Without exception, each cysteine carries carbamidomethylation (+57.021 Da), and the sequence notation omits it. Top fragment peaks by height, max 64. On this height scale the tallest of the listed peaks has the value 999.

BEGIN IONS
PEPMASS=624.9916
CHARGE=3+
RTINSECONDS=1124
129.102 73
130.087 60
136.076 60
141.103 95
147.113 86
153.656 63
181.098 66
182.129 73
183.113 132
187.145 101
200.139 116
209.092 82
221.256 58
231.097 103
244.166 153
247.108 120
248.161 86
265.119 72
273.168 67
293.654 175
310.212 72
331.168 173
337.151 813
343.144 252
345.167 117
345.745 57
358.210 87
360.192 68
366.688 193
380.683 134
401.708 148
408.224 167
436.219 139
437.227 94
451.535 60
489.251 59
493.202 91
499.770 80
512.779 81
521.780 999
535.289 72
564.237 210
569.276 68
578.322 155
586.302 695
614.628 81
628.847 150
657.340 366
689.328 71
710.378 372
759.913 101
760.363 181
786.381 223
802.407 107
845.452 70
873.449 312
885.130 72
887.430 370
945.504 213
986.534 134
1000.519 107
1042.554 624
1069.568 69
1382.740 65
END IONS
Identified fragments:
147.113 → y1 +K
244.166 → y2 +P
358.210 → y3 +N
489.251 → y4 +M
586.302 → y5 +P
293.654 → y5 2+
657.340 → y6 +A
786.381 → y7 +E
887.430 → y8 +T
1000.519 → y9 +L
564.237 → b5
760.363 → b7 +PV
380.683 → b7 2+
873.449 → b8 +L
437.227 → b8 2+
986.534 → b9 +L
129.102 → y1-H2O
130.087 → y1-NH3
569.276 → y5-NH3
1069.568 → b10-H2O
535.289 → b10-H2O 2+
141.103 → a2
845.452 → a8
310.212 → PVL internal
343.144 → PMN internal
493.202 → PEEH internal
689.328 → PEEHPV internal
Candidate peptides:
  APEEHPVLLTEAPMNPK (prob. 99%)
Monoisotopic mass: 1871.9451 Da
Precursor error: +4.2 ppm
Share of listed intensity explained: 41%
Source protein: Actin (ACT1, P60010)
Protein positions: 97-113
Species: Saccharomyces cerevisiae
Order not shown by the fragments: A1-H5, P6-V7

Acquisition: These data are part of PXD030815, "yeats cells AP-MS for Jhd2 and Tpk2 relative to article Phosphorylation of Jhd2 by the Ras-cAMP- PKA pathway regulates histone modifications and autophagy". Taxon: Saccharomyces cerevisiae. Sample conditions: material: affinity-purified protein complexes from cell lysate; medium: YPD rich medium; time: grown to OD600 1.0; extract: anti-FLAG or IgG bead affinity purification, on-bead trypsin digest. Protease for the digest: trypsin. Instrument: Q Exactive HF; fragmentation: HCD.